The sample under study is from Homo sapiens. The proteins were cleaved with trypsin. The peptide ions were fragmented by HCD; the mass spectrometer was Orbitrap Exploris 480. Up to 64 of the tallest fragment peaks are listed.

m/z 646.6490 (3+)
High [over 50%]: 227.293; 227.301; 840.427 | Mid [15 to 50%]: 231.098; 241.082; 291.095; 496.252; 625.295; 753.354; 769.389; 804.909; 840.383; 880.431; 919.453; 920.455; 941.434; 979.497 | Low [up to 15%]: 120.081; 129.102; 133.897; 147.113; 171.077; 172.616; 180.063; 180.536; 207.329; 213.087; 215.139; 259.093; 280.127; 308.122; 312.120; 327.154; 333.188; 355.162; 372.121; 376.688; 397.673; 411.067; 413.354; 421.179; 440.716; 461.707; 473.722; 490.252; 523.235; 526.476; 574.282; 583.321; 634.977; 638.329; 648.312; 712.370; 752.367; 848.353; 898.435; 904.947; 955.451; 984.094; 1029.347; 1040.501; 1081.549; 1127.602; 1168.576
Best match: EEAANRVQVTSQEYSAR
Reliability: 99%
Mods: none | Calculated monoisotopic mass: 1936.9239 Da | Share of listed intensity explained: 48% | Bond coverage: 12 of 16 | Protein match: Contactin-1 (CNTN1, Q12860) | Protein positions: 851-867 | Protein's organism: Homo sapiens | Precursor neutral mass: 1936.925 Da | Order not shown by the fragments: R6-Q8, S15-R17
Interpreted peaks:
231.098 → a2
241.082 → b2-H2O
259.093 → b2
312.120 → b3-H2O
327.154 → b6-H2O^2
333.188 → y3
376.688 → b7-H2O^2
440.716 → b8-H2O^2
490.252 → b9-H2O^2
496.252 → y4
625.295 → y5
712.370 → y12^2
752.367 → b7-H2O
753.354 → y6
769.389 → y13^2
804.909 → y14^2
840.383 → y7
840.427 → y15^2
880.431 → b8-H2O
898.435 → b8
904.947 → y16^2
941.434 → y8
979.497 → b9-H2O
1040.501 → y9